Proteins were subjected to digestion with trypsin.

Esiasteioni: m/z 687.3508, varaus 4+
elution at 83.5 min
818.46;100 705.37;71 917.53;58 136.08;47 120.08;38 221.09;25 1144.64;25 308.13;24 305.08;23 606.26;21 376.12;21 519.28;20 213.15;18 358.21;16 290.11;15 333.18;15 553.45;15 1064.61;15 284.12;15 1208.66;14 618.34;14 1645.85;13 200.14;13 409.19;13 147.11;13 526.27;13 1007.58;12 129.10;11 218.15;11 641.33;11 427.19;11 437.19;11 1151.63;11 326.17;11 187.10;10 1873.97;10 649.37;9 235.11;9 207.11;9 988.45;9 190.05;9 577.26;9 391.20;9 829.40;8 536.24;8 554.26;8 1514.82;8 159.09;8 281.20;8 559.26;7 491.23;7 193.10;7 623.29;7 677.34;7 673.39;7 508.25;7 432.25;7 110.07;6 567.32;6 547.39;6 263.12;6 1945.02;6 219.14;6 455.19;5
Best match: KGSM[Oxidation]ADVPADLMEQIHGLETLFTVK - 0.90
Chemical formula: C120H196N30O39S2
Calculated mass: 2745.3717 Da
Precursor mass error: +0.9 ppm
Matched intensity: 19%
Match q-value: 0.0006
Neutral mass: 2745.374 Da
Order not shown by the fragments: K1-A5, V7-P8, E13-I15, G17-V24
Fragment matches:
mz,ion
120.08,F immonium
1144.64,y10
606.26,b6
1645.85,y14
147.11,y1
1007.58,y9
129.10,y1-H2O
641.33,b7-CH4SO
1873.97,y16
988.45,b10
1514.82,y13
491.23,b5
110.07,H immonium
1945.02,y17